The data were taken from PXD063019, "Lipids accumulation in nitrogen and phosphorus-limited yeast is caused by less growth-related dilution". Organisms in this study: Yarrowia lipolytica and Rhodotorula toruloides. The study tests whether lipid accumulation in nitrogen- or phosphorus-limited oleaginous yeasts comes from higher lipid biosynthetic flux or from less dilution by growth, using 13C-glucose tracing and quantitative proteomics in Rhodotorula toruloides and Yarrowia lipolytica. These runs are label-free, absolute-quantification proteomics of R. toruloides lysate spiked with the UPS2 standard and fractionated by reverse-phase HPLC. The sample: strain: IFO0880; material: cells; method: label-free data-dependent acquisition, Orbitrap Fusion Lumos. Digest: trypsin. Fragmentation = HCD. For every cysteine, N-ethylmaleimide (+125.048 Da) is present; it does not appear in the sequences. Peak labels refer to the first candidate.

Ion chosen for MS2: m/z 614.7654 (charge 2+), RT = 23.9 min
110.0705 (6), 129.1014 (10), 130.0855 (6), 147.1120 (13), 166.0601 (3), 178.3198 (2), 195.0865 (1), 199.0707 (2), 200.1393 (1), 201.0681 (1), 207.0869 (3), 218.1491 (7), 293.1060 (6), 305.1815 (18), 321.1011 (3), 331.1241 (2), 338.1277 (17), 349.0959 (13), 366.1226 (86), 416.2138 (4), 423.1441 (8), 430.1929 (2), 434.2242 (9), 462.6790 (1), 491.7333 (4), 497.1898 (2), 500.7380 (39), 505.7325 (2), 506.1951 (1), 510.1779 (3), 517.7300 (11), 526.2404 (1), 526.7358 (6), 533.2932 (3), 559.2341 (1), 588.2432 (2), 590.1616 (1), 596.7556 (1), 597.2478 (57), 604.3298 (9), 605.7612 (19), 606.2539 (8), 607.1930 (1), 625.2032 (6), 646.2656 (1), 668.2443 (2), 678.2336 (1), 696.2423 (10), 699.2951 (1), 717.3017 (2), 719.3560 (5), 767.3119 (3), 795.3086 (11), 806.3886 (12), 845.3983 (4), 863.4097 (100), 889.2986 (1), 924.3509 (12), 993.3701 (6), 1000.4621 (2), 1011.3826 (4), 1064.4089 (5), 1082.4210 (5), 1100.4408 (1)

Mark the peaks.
[(147.11, "y1 +K"), (218.15, "y2 +A"), (305.18, "y3 +S"), (434.22, "y4 +E"), (533.29, "y5 +V"), (604.33, "y6 +A"), (719.36, "y7 +D"), (806.39, "y8 +S"), (863.41, "y9 +G"), (1000.46, "y10 +H"), (500.74, "y10++"), (366.12, "b2 +CH"), (423.14, "b3 +G"), (510.18, "b4 +S"), (625.20, "b5 +D"), (696.24, "b6 +A"), (795.31, "b7 +V"), (924.35, "b8 +E"), (462.68, "b8++"), (1011.38, "b9 +S"), (506.20, "b9++"), (1082.42, "b10 +A"), (129.10, "y1-H2O"), (130.09, "y1-NH3"), (200.14, "y2-H2O"), (416.21, "y4-H2O"), (845.40, "y9-H2O"), (491.73, "y10-H2O++"), (607.19, "b5-H2O"), (678.23, "b6-H2O"), (993.37, "b9-H2O"), (497.19, "b9-H2O++"), (1064.41, "b10-H2O"), (201.07, "a1"), (338.13, "a2"), (668.24, "a6"), (767.31, "a7"), (605.76, "precursor-H2O++"), (606.25, "precursor-NH3++"), (195.09, "HG internal"), (331.12, "GSDA internal"), (110.07, "H immonium")]

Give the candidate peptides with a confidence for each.
* CHGSDAVESAK (confidence 0.99)

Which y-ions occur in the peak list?
y1, y2, y3, y4, y5, y6, y7, y8, y9 and y10.

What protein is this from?
Nucleoside diphosphate kinase (RHTO0S_15e00298g, A0A061BCH9, Rhodotorula toruloides), residues 114 to 124; number of other genes with the same peptide: 2.